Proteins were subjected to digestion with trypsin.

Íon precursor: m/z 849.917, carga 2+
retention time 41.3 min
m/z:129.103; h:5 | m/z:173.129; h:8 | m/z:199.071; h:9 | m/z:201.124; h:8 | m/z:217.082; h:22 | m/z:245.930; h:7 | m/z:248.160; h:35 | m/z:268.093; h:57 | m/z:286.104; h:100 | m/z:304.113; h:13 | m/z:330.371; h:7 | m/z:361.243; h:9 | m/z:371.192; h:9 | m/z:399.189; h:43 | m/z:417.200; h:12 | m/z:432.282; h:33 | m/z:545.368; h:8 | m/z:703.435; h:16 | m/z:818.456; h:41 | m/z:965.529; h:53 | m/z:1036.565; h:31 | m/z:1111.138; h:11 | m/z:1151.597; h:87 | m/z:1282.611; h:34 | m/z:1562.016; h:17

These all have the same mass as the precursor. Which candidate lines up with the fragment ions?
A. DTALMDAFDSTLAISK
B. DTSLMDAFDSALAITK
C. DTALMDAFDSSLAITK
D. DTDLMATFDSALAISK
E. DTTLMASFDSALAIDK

Best fit: B
b and y ions that find a matching peak: 1 for A, 12 for B, 5 for C, 1 for D and 1 for E.

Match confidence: 99%
Fragment ions:
mz,ion
129.103,y1-H2O
173.129,int. SL-CO
199.071,b2-H2O
201.124,int. SL
217.082,b2
248.160,y2
286.104,b3-H2O
304.113,b3
361.243,y3
399.189,b4-H2O
417.200,b4
432.282,y4
545.368,y5
703.435,y7
818.456,y8
965.529,y9
1036.565,y10
1151.597,y11